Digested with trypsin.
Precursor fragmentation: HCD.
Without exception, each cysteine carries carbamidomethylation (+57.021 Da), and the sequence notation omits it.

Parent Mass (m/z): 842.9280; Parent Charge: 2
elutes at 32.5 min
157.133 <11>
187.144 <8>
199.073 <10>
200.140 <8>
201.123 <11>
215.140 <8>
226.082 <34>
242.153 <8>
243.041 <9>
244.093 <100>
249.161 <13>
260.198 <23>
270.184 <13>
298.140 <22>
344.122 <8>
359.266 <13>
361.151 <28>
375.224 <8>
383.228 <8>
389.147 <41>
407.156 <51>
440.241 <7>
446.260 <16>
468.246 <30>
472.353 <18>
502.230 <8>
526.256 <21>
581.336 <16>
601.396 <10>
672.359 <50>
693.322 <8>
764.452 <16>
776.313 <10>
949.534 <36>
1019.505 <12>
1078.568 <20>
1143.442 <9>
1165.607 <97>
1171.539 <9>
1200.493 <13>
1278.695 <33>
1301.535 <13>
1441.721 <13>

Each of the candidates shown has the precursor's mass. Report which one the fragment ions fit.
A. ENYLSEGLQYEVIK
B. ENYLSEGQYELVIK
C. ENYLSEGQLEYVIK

B - ENYLSEGQYELVIK. b and y ions matched to peaks: 8 for A, 11 for B and 9 for C.

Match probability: 0.99
What each peak is:
244.09	b2
1165.61	y10
407.16	b3
389.15	b3-18
949.53	y8
226.08	b2-18
1278.70	y11
260.20	y2
1078.57	y9
472.35	y4
764.45	y6
359.27	y3
201.12	internal-LS
601.40	y5
776.31	b7-17
502.23	b4-18